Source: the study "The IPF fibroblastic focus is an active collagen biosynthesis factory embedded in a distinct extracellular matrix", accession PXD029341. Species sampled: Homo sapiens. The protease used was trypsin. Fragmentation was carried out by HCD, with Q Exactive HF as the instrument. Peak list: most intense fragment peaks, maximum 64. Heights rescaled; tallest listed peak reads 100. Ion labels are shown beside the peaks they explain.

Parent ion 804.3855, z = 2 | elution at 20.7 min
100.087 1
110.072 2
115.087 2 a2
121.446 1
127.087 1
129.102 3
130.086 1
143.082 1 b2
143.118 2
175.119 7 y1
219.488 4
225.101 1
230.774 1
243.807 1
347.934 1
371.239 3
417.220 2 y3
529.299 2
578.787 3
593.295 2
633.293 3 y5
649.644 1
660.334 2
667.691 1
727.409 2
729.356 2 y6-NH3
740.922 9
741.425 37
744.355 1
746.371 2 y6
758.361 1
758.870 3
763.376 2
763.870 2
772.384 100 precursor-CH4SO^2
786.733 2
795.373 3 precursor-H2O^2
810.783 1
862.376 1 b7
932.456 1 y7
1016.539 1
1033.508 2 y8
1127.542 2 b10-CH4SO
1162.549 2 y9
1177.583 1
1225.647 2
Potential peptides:
1. AAM[Oxidation]RETWLSENQR | 90%
Mods: oxidation on M3 | Elemental formula: C66H106N22O23S | Intensity explained: 57% | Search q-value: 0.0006 | Precursor neutral mass: 1606.756 Da | Order not shown by the fragments: M3-R4, S9-E10, N11-Q12